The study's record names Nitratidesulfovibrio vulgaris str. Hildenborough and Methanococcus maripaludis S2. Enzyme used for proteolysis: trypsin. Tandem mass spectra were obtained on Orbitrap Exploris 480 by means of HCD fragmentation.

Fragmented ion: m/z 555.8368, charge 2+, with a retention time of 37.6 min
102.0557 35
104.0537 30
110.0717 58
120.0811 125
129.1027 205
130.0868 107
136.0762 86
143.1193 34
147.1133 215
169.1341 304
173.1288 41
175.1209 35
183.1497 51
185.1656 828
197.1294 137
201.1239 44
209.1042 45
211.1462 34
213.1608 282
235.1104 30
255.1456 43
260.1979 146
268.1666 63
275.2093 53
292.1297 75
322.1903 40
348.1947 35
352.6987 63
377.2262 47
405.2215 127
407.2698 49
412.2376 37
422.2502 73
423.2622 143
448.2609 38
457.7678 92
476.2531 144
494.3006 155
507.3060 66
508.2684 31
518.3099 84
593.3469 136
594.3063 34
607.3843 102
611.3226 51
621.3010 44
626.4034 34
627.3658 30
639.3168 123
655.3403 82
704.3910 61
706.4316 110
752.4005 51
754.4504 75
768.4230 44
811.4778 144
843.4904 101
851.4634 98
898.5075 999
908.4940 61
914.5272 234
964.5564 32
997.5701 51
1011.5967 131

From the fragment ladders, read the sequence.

The 2+ precursor at m/z 555.8368 corresponds to a neutral mass of 1109.659 Da.

From the C-terminus, the y series, with water plus one proton (19.018) as its origin:
y1 147.1133: +128.0955 = K
y2 260.1979: +113.0846 = L/I
y3 423.2622: +163.0643 = Y
y4 494.3006: +71.0384 = A
y5 607.3843: +113.0837 = L/I
y6 754.4504: +147.0661 = F
y7 811.4778: +57.0274 = G
y8 898.5075: +87.0297 = S
y9 1011.5967: +113.0892 = L/I
Whole peptide (MH+) minus the last y ion: 99.07 = V

b series, reading in from the N-terminus, initial value a proton (1.007):
b2 213.1608: +212.1535 = maybe L/I + V; order not shown
b 851.4634: +638.3026 = a gap (residues unknown)
b 964.5564: +113.0930 = L/I
The whole peptide (MH+ - H2O) lies 128.10 above the last b ion, matching K

The match is the peptide VLSGFIAYLK. Its calculated mass is 1109.648 Da. The masses do not tell L from I, so that choice is not read from the ladders.

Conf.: 99%
Peak labels: 898.51 y(8), 185.17 a(2), 213.16 b(2), 147.11 y(1), 129.10 y(1)-H2O, 494.30 y(4), 260.20 y(2), 811.48 y(7), 423.26 y(3), 1011.60 y(9), 120.08 immonium F, 130.09 y(1)-NH3, 607.38 y(5), 851.46 b(8), 136.08 immonium Y, 292.13 internal SGF, 754.45 y(6), 201.12 internal LS, 173.13 internal LS-CO, 348.19 internal IAY, 964.56 b(9), 235.11 internal AY